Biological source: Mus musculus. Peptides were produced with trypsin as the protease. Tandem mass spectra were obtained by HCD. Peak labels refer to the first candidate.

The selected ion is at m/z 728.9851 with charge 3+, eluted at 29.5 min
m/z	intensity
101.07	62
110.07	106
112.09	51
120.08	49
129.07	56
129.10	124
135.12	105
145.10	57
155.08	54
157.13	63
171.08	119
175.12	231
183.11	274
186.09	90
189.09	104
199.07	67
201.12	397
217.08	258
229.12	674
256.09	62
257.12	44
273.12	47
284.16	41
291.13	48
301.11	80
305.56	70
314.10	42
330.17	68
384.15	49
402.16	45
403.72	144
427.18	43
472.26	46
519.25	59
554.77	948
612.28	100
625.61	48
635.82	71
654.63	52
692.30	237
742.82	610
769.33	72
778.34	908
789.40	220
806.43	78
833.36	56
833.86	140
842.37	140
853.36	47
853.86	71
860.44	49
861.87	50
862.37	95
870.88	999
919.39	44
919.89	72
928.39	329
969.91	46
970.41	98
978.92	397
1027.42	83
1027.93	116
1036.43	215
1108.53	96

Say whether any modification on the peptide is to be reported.
Yes. To report: carbamidomethylation on C9 and carbamidomethylation on C12.

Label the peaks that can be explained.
[(101.07, "imm. Q"), (112.09, "imm. R-NH3"), (155.08, "internal PG"), (175.12, "y1"), (186.09, "internal GQ"), (189.09, "internal DT-CO"), (199.07, "internal DT-H2O"), (201.12, "a2"), (217.08, "internal DT"), (229.12, "b2"), (257.12, "internal GQA"), (301.11, "internal DGQ"), (330.17, "b3"), (402.16, "internal TDGQ"), (403.72, "y7^2"), (427.18, "b4-H2O"), (472.26, "y4-NH3"), (519.25, "y9^2"), (554.77, "y10^2"), (612.28, "y11^2"), (692.30, "y12^2"), (742.82, "y13^2"), (769.33, "y14-H2O^2"), (778.34, "y14^2"), (789.40, "y7-NH3"), (806.43, "y7"), (833.36, "y15-H2O^2"), (833.86, "y15-NH3^2"), (842.37, "y15^2"), (860.44, "y8-NH3"), (861.87, "y16-H2O^2"), (862.37, "y16-NH3^2"), (870.88, "y16^2"), (919.39, "y17-H2O^2"), (919.89, "y17-NH3^2"), (928.39, "y17^2"), (969.91, "y18-H2O^2"), (970.41, "y18-NH3^2"), (978.92, "y18^2"), (1027.42, "y19-H2O^2"), (1027.93, "y19-H2O^2 M+1"), (1036.43, "y19^2"), (1108.53, "y10")]

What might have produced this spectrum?
  LDTDGQATC[+57.0215]DAC[+57.0215]APGYTGRR (very high)

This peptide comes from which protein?
Basement membrane-specific heparan sulfate proteoglycan core protein (Hspg2, Q05793), residues 831 to 850.